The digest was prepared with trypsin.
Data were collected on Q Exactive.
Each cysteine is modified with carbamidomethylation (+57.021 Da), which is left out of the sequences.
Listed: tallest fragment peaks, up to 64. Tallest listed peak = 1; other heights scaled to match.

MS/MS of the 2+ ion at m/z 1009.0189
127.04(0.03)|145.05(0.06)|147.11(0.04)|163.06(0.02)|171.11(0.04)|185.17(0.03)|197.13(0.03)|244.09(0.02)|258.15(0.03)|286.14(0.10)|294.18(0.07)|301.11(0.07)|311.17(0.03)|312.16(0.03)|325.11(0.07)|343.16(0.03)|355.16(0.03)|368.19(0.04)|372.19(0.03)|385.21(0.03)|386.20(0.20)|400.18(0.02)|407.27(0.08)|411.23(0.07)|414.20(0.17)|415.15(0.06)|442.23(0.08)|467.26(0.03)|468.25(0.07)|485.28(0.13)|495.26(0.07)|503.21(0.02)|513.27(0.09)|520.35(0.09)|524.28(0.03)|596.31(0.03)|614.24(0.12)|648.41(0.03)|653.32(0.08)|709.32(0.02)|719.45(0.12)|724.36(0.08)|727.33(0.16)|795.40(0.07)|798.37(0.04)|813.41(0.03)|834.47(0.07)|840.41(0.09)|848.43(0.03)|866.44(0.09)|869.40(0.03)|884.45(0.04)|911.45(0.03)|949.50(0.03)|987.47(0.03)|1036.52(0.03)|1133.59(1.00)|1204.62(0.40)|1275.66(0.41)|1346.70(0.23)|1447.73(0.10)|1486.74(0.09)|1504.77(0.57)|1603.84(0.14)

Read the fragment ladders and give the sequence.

Precursor m/z = 1009.0189, charge = 2+, neutral mass = 2016.023 Da.

y series, read from the C-terminus, beginning at water plus a proton (19.018):
y1 147.11: +128.09 = K
y2 294.18: +147.07 = F
y3 407.27: +113.09 = L/I
y4 520.35: +113.08 = L/I
y5 648.41: +128.06 = Q
y6 719.45: +71.04 = A
y7 834.47: +115.02 = D
y8 949.50: +115.03 = D
y9 1036.52: +87.02 = S
y10 1133.59: +97.07 = P
y11 1204.62: +71.03 = A
y12 1275.66: +71.04 = A
y13 1346.70: +71.04 = A
y14 1447.73: +101.03 = T
y15 1504.77: +57.04 = G
y16 1603.84: +99.07 = V
What is left from the last y ion to MH+: 413.19 = an unread stretch

b series | from N-terminus | start H+ (1.007):
b(n) 244.09: +243.08 = a mass that would fit D + Q, or E + N, or G + W
b(n) 301.11: +57.02 = G
b(n) 414.20: +113.09 = L/I
b(n) 513.27: +99.07 = V
b(n) 813.41: +300.14 = a mass that would fit H + Y, or N + W
b(n) 884.45: +71.04 = A

These steps get as far as {243.08}GLVGTAAAPSDDAQLLFK, leaving the gaps open. Leu and Ile weigh the same, so both are written L.

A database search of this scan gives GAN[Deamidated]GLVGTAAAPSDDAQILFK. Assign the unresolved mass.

Gap 243.08 -> GAN[Deamidated] (243.086)
The peptide's calculated mass is 2016.016 Da.

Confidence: probable
Assignments: y(10) 1133.59; y(15) 1504.77; y(12) 1275.66; y(11) 1204.62; y(13) 1346.70; a(5) 386.20; b(5) 414.20; y(16) 1603.84; a(6) 485.28; y(6) 719.45; y(14) 1447.73; int N[Deamidated]GL 286.14; b(6) 513.27; y(4) 520.35; b(11)-18 866.44; y(15)-18 1486.74; b(8)-18 653.32; y(3) 407.27; b(6)-18 495.26; b(10)-18 795.40; y(7) 834.47; b(4) 301.11; y(2) 294.18; int PSDD 415.15; b(11) 884.45; y(1) 147.11; int GL 171.11; y(5) 648.41; int N[Deamidated]GLV 385.21; b(10) 813.41; int AAAP 311.17; y(8) 949.50; y(9) 1036.52; int VGT 258.15; b(3) 244.09